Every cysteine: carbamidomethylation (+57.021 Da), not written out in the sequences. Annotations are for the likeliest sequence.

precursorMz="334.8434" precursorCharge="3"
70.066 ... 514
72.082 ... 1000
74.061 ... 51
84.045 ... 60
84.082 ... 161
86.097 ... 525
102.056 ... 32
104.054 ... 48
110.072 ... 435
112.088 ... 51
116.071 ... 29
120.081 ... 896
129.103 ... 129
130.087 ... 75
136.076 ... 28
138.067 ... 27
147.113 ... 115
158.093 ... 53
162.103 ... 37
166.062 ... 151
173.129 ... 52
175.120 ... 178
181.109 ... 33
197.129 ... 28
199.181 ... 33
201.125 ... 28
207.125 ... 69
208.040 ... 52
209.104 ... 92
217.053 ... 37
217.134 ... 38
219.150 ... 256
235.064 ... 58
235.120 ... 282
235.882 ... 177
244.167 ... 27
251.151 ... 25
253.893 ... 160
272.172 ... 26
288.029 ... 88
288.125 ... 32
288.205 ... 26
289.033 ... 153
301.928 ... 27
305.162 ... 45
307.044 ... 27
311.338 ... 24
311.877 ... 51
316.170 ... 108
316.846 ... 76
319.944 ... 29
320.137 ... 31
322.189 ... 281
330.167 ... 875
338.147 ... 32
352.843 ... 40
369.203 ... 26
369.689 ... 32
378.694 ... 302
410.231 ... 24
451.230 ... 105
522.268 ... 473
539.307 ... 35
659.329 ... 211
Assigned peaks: y1+ +R (175.120), y2+ +F (322.189), y3+ +E (451.230), y4+ +A (522.268), y5+ +H (659.329), y5++ (330.167), y6++ +P (378.694), y1-NH3+ (158.093), y2-NH3+ (305.162), y6-H2O++ (369.689), a2+ (219.150), internal HA-CO (181.109), internal PH-CO (207.125), internal HA (209.104), internal PH (235.120), internal HAE-H2O (320.137), internal HAE (338.147), P immonium (70.066), V immonium (72.082), E-H2O immonium (84.045), E immonium (102.056), H immonium (110.072), R-NH3 immonium (112.088), F immonium (120.081)
Likeliest peptide: VFPHAEFR
Match probability: 99%
Molecular formula: C48H67N13O11 | Intensity explained: 69% | Bond coverage: 6 of 7 | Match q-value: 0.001 | Protein: ATPase family AAA domain-containing protein 2 (ATAD2, Q6PL18) | Protein positions: 723-730 | Measured neutral mass: 1001.508 Da

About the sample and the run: The biological source of the sample is Homo sapiens. The sample: time: 3 h; method: label-free. Proteolytic enzyme: trypsin. Dissociation method: HCD.